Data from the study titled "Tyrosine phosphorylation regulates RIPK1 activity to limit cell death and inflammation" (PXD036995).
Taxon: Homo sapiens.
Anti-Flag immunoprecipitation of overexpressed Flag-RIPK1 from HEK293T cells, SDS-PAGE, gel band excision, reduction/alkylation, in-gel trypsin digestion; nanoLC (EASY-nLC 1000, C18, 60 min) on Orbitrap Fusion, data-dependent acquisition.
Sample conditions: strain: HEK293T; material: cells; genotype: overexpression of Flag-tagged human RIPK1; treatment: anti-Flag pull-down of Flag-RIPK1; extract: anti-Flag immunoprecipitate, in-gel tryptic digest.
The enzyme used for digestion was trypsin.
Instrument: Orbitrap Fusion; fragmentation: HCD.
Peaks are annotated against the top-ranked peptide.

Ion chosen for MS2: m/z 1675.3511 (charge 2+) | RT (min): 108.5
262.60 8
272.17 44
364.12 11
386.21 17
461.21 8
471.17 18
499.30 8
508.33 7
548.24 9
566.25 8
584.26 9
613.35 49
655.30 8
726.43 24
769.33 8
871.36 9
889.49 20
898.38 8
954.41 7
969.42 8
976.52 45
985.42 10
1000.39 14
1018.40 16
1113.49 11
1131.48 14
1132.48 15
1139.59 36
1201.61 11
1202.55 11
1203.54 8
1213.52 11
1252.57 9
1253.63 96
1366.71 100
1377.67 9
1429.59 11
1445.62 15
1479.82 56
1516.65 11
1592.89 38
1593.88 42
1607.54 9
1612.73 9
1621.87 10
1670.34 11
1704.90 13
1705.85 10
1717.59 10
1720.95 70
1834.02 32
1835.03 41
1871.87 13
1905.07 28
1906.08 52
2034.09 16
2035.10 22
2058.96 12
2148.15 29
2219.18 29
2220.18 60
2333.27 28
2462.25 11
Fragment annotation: y(2) +PR 272.17, y(3) +N 386.21, y(4) +L 499.30, y(5) +N 613.35, y(6) +I 726.43, y(7) +Y 889.49, y(8) +S 976.52, y(9) +Y 1139.59, y(10) +N 1253.63, y(11) +I 1366.71, y(12) +I 1479.82, y(13) +L 1592.89, y(14) +Q 1720.95, y(15) +I 1834.02, y(16) +A 1905.07, y(17) +E 2034.09, y(18) +N 2148.15, y(19) +A 2219.18, b(4) 461.21, b(5) +S 548.24, b(9) 1018.40, b(10) +I 1131.48, b(13) +ANE 1445.62, b(14) +A 1516.65, b(8)-H2O 871.36, b(9)-CH4SO 954.41, b(9)-H2O 1000.39, b(10)-H2O 1113.49, b(12)-CH4SO 1252.57, internal PDEE 471.17, internal PDEEI 584.26, internal PDEEIA 655.30, b(10)+i 1132.48, y(13)+i 1593.88, y(15)+i 1835.03, y(16)+i 1906.08, y(17)+i 2035.10, y(19)+i 2220.18
Peptide: IAM[Oxidation]ESPDEEIANEAIQLIINYSYINLNPR
ID confidence: 99%
Competing matches: none
Mods: oxidation on M3
Monoisotopic mass: 3348.6548 Da
Explained intensity: 81%
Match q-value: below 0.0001
From protein: Ubiquitin carboxyl-terminal hydrolase 24 (USP24, Q9UPU5)
Position in protein: 829-857
Species: Homo sapiens
Order not fixed by the main ion series: I1-E4, P6-E9, P28-R29